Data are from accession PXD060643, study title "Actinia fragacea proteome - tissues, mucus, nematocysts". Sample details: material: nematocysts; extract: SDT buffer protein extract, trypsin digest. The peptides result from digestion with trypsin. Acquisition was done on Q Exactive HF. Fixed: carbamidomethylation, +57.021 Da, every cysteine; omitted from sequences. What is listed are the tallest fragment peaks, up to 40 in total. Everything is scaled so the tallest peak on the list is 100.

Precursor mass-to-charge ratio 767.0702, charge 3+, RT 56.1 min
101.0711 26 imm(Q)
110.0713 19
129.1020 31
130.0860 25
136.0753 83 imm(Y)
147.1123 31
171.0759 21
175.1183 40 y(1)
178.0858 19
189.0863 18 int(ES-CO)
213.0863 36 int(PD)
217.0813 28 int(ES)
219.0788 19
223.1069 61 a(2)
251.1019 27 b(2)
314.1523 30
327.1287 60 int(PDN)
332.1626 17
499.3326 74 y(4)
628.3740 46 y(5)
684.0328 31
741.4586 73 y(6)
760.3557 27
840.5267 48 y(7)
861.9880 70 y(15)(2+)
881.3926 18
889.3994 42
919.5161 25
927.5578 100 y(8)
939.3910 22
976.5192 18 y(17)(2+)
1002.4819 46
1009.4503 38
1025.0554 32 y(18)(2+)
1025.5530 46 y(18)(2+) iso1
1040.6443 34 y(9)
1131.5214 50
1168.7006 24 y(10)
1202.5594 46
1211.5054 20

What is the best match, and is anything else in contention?
YSPDNPESLQQLSVIEPVKR
Conf.: 99%

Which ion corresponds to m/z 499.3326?
The peak at m/z 499.3326 is assigned to y(4), which represents the last 4 residues (PVKR), charge 1+.

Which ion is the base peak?
The peak at m/z 927.5578 belongs to y(8), i.e. the last 8 residues (SVIEPVKR), charge 1+.

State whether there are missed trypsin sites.
1 missed: after K19.